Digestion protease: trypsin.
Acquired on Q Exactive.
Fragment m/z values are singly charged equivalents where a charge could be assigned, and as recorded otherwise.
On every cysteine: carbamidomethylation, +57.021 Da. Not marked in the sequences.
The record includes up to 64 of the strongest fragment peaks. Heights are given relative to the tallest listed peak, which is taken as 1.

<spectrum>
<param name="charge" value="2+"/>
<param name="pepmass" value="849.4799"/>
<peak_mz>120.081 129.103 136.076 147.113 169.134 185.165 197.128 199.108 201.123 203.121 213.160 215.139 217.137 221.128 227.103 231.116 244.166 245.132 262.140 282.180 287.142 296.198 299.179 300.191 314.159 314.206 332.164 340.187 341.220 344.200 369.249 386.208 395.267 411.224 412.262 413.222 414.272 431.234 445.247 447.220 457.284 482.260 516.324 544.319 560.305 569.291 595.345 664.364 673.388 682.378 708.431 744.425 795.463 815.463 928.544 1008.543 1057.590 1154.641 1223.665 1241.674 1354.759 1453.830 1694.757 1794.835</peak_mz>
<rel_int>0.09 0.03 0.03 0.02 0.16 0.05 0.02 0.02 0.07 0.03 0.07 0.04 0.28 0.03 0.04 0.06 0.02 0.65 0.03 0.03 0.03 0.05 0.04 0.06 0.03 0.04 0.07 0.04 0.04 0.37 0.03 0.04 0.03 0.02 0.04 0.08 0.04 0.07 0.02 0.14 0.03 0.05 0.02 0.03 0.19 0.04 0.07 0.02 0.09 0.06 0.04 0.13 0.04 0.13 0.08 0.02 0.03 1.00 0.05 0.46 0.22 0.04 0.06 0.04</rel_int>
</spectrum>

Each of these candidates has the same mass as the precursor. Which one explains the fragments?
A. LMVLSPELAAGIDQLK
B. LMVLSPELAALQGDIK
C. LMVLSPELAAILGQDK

Answer: C
Matches (b and y ions) = 14 for A, 15 for B and 17 for C.

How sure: 99%
Labelled peaks:
129.103 y1-H2O
147.113 y1
185.165 int VL-CO
199.108 int PE-CO
201.123 int LS
203.121 int MV-CO
213.160 int VL
217.137 a2
227.103 int PE
231.116 int MV
245.132 b2
262.140 y2
282.180 int VLS-H2O
300.191 int VLS
340.187 int PEL
344.200 b3
369.249 int LAAI
411.224 int PELA
431.234 int MVLS
447.220 y4
457.284 b4
482.260 int PELAA
516.324 a5
544.319 b5
560.305 y5
595.345 int PELAAI
673.388 y6
744.425 y7
815.463 y8
928.544 y9
1057.590 y10
1154.641 y11
1223.665 y12-H2O
1241.674 y12
1354.759 y13
1453.830 y14